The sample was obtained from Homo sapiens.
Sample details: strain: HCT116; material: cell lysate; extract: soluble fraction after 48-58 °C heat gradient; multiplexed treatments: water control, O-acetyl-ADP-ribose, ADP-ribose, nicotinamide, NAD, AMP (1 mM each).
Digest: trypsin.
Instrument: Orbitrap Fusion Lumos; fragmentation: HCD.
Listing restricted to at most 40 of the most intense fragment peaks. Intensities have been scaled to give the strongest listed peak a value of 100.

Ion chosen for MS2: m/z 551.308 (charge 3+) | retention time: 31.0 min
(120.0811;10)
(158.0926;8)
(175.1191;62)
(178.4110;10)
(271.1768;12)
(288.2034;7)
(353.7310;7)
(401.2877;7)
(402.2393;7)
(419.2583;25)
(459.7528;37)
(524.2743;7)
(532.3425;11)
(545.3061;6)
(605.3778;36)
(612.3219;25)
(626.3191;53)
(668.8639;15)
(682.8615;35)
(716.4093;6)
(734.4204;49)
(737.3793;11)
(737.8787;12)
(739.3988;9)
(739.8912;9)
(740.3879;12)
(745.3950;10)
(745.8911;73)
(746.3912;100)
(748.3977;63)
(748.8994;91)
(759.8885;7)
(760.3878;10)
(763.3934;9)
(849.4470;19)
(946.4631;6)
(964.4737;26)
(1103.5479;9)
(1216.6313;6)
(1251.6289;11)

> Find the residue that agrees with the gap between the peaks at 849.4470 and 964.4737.
The residue matching the gap of 115.0267 is aspartate (D), residue mass 115.0269.

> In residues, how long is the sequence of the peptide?
Number of residues: 11.

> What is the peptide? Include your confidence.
{"(+304.21)-NIRDDEGFIIR": "confident, 99%"}

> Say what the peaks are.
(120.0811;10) Imm-F
(158.0926;8) y1-NH3
(175.1191;62) y1
(178.4110;10) unassigned
(271.1768;12) y2-NH3
(288.2034;7) y2
(353.7310;7) unassigned
(401.2877;7) y3
(402.2393;7) b4^2
(419.2583;25) b1
(459.7528;37) b5^2
(524.2743;7) b6^2
(532.3425;11) b2
(545.3061;6) precursor-H2O^3
(605.3778;36) y5
(612.3219;25) unassigned
(626.3191;53) b8^2
(668.8639;15) unassigned
(682.8615;35) b9^2
(716.4093;6) y6-H2O
(734.4204;49) y6
(737.3793;11) unassigned
(737.8787;12) unassigned
(739.3988;9) b10^2
(739.8912;9) unassigned
(740.3879;12) unassigned
(745.3950;10) unassigned
(745.8911;73) unassigned
(746.3912;100) unassigned
(748.3977;63) unassigned
(748.8994;91) unassigned
(759.8885;7) unassigned
(760.3878;10) unassigned
(763.3934;9) unassigned
(849.4470;19) y7
(946.4631;6) y8-H2O
(964.4737;26) y8
(1103.5479;9) y9-NH3
(1216.6313;6) y10-NH3
(1251.6289;11) b8

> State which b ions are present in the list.
b1, b2, b4, b5, b6, b8, b9 and b10.

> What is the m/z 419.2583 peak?
m/z 419.2583 is due to b1, that is, the first residue (N), charge 1+.